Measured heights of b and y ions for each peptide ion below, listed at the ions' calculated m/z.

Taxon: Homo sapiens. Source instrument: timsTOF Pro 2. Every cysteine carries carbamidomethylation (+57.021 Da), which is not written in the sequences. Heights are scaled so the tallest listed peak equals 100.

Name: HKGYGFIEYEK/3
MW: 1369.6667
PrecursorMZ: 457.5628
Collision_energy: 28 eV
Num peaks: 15
266.161 91 b2
323.183 72 b3
345.672 61 b6++
439.219 36 y3
443.221 45 y7++
466.735 31 b8++
486.246 56 b4
543.267 91 b5
553.264 67 y9++
568.261 100 y4
681.345 89 y5
690.336 66 b6
803.420 17 b7
828.414 67 y6
932.462 17 b8

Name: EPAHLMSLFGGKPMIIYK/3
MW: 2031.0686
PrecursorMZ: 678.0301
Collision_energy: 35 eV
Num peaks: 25
310.176 28 y2
382.722 32 y6++
383.681 33 b7++
423.260 55 y3
435.199 7 b4
446.770 40 y7++
475.281 38 y8++
503.791 37 y9++
536.344 35 y4
570.779 39 b11++
577.326 29 y10++
633.868 8 y11++
667.385 24 y5
742.904 41 y13++
748.873 9 b14++
764.438 100 y6
766.355 35 b7
799.446 32 y14++
867.975 35 y15++
879.439 14 b8
943.489 25 b17++
949.554 22 y8
1006.575 38 y9
1140.551 15 b11
1153.644 35 y10

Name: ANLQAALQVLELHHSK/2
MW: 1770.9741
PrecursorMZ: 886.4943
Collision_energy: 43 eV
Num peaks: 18
299.171 58 b3
371.204 49 y3
427.230 100 b4
498.267 53 b5
508.263 65 y4
569.304 14 b6
621.347 60 y5
682.388 25 b7
750.389 35 y6
863.473 12 y7
909.515 34 b9
962.542 18 y8
1090.600 57 y9
1203.684 53 y10
1274.722 66 y11
1345.759 27 y12
1401.785 14 b13
1473.817 49 y13

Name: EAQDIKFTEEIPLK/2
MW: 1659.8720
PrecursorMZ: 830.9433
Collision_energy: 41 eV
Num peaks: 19
260.197 57 y2
329.146 20 b3
357.250 100 y3
444.173 54 b4
470.334 13 y4
557.257 14 b5
599.376 61 y5
685.352 35 b6
728.419 17 y6
829.467 28 y7
832.420 8 b7
976.535 13 y8
1062.510 20 b9
1104.630 31 y9
1191.553 14 b10
1217.714 14 y10
1304.637 27 b11
1332.741 51 y11
1514.774 6 b13

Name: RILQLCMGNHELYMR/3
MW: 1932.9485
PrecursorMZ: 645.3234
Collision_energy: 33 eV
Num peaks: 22
306.159 46 y2
383.277 38 b3
469.223 32 y3
511.335 66 b4
575.760 28 y9++
582.307 100 y4
612.310 66 b10++
624.419 83 b5
655.776 97 y10++
676.832 59 b11++
711.349 28 y5
712.318 38 y11++
733.374 38 b12++
776.347 29 y12++
784.450 13 b6
832.889 49 y13++
848.408 11 y6
972.512 58 b8
1019.473 87 y8
1086.555 28 b9
1150.513 24 y9
1310.544 24 y10

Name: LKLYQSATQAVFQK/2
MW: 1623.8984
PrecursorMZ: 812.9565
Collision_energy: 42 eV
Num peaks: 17
242.186 26 b2
355.270 33 b3
422.240 100 y3
518.334 8 b4
521.308 77 y4
592.345 28 y5
733.424 10 b6
804.461 17 b7
821.452 8 y7
892.489 8 y8
905.509 21 b8
979.521 29 y9
1104.605 21 b10
1107.579 21 y10
1203.673 58 b11
1270.643 31 y11
1383.727 8 y12

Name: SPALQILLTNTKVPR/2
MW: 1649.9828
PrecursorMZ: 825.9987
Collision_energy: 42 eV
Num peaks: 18
256.129 58 b3
272.172 100 y2
369.213 89 b4
497.272 74 b5
499.335 82 y4
600.383 45 y5
610.356 57 b6
714.426 15 y6
723.440 54 b7
815.473 58 y7
836.524 38 b8
928.557 77 y8
937.572 17 b9
1041.641 83 y9
1154.726 62 y10
1282.784 15 y11
1379.826 42 b13
1395.868 15 y12

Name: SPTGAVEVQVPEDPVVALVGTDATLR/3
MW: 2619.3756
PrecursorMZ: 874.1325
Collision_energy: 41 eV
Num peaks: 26
288.203 25 y2
343.161 29 b4
389.251 15 y3
414.198 10 b5
460.288 26 y4
513.267 52 b6
575.315 24 y5
642.309 26 b7
656.385 27 y13++
676.362 38 y6
733.384 100 y7
741.378 49 b8
826.946 8 y16++
832.452 27 y8
869.436 25 b9
940.510 11 y18++
945.536 25 y9
968.505 38 b10
1016.573 21 y10
1115.642 23 y11
1194.600 8 b12
1214.710 14 y12
1309.627 24 b13
1311.763 9 y13
1505.748 4 b15
1604.817 12 b16

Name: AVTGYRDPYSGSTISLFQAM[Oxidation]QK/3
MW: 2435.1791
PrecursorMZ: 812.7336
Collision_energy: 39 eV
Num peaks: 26
275.171 67 y2
384.689 64 y6++
422.207 24 y3
492.245 19 b5
493.244 100 y4
512.248 8 b9++
541.289 24 y9++
555.764 20 b10++
621.302 50 y5
627.791 34 b12++
648.346 11 b6
707.356 40 y13++
763.373 25 b7
768.371 45 y6
881.455 28 y7
968.487 60 y8
1023.489 19 b9
1081.571 8 y9
1110.521 8 b10
1133.544 38 y20++
1167.543 34 b11
1182.619 30 y10
1254.575 30 b12
1355.623 8 b13
1468.707 31 b14
1555.739 22 b15